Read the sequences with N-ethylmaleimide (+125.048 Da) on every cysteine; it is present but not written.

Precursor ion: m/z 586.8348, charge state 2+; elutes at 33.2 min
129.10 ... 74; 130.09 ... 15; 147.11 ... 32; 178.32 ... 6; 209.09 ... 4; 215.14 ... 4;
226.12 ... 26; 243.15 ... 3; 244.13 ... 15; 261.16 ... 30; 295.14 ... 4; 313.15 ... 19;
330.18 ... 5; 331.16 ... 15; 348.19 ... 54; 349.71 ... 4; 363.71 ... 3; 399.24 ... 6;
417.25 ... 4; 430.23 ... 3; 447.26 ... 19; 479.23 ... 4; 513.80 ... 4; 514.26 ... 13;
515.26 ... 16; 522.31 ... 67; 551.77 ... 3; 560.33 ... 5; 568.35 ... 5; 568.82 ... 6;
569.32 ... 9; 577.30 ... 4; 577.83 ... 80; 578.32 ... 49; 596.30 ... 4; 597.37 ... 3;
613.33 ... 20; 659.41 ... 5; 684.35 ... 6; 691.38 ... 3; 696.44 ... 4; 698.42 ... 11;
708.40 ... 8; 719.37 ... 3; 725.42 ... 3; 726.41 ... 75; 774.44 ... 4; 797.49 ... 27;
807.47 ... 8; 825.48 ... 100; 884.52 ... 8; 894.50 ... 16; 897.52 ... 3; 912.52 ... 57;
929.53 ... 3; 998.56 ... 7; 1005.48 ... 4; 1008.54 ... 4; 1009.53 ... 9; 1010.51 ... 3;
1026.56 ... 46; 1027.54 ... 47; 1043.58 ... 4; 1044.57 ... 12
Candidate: EIRDVIVSNK, 0.99
Molecular formula: C50H89N15O17
Explained intensity: 80%
Cleavages seen: 8 of 9
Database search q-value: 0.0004
Measured neutral mass: 1171.655 Da
Order not fixed by the main ion series: I2-R3
Assigned peaks: y(1)-H2O at 129.10; y(1)-NH3 at 130.09; y(1) at 147.11; a(2) at 215.14; y(2)-H2O at 243.15; y(2)-NH3 at 244.13; y(2) at 261.16; y(3)-H2O at 330.18; y(3)-NH3 at 331.16; y(3) at 348.19; b(6) 2+ at 363.71; b(3) at 399.24; y(4)-NH3 at 430.23; y(4) at 447.26; y(9)-NH3 2+ at 513.80; b(4) at 514.26; y(9) 2+ at 522.31; parent-H2O 2+ at 577.83; parent-NH3 2+ at 578.32; b(5)-NH3 at 596.30; b(5) at 613.33; y(6) at 659.41; a(6) at 698.42; b(6)-H2O at 708.40; b(6) at 726.41; a(7) at 797.49; b(7)-H2O at 807.47; b(7) at 825.48; a(8) at 884.52; b(8)-H2O at 894.50; b(8) at 912.52; a(9) at 998.56; b(9)-H2O at 1008.54; b(9)-NH3 at 1009.53; b(9) at 1026.56

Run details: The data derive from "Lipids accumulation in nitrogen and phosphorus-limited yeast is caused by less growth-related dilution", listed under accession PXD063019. Species listed for the study: Yarrowia lipolytica and Rhodotorula toruloides. Proteins were proteolysed with trypsin. Fragmentation was done with HCD.